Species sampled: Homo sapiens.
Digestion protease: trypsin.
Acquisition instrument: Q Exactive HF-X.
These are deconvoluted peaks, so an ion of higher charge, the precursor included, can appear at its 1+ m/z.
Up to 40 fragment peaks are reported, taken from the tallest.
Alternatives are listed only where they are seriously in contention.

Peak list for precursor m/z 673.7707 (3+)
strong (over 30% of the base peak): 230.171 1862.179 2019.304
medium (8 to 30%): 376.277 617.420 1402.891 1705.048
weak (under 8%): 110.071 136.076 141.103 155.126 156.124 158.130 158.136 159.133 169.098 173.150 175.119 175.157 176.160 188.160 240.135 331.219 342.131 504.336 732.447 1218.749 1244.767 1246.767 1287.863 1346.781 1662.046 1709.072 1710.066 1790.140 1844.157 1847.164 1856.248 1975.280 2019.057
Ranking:
* (tmt)-TLK(tmt)K(tmt)EDIQK(tmt) | 90%
Precursor mass error: -0.4 ppm
Backbone bonds with an ion: 6 of 8
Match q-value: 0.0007
Species: Homo sapiens
Labelled peaks: 376.277 -> y1, 504.336 -> y2, 617.420 -> y3, 732.447 -> y4, 1218.749 -> y6, 331.219 -> b1, 1287.863 -> b5, 1402.891 -> b6, 2019.304 -> precursor, 230.171 -> intact tag